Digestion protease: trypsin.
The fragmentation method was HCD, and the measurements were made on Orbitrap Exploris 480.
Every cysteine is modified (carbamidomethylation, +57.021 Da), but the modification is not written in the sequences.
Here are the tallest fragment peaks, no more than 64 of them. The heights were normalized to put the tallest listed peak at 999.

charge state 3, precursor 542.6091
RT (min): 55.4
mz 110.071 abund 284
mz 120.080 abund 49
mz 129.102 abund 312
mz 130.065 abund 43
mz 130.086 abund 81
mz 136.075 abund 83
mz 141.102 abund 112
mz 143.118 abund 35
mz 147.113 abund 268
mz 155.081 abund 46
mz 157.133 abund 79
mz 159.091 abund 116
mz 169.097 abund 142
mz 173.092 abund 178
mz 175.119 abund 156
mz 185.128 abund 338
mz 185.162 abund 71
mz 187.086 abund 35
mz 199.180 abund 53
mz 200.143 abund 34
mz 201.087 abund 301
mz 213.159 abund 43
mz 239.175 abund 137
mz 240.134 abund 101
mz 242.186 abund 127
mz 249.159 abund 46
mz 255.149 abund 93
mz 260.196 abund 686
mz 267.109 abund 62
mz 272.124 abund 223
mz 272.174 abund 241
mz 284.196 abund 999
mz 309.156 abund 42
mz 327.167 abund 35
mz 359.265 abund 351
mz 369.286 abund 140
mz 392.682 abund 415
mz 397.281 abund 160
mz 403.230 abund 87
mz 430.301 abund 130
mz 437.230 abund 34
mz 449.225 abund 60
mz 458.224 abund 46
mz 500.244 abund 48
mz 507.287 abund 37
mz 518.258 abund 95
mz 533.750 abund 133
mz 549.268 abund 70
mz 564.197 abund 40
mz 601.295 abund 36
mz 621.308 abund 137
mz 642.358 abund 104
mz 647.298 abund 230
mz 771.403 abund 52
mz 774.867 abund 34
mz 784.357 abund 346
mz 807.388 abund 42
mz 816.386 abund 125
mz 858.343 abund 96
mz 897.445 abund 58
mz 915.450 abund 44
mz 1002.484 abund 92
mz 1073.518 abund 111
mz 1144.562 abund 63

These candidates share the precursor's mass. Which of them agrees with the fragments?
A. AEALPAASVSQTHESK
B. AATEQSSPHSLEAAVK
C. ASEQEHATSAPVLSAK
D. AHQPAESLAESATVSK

A
Tally of matched b and y ions: 12 for A, 1 for B, 1 for C and 2 for D.

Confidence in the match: 0.99
Fragment matches:
147.11  y1
500.24  y4
601.30  y5
816.39  y7
915.45  y8
458.22  y8++
1002.48  y9
1073.52  y10
1144.56  y11
621.31  y12++
201.09  b2
272.12  b3
129.10  y1-H2O
130.09  y1-NH3
897.45  y8-H2O
449.23  y8-H2O++
173.09  a2
240.13  internal-PAA
327.17  internal-PAAS
110.07  imm(H)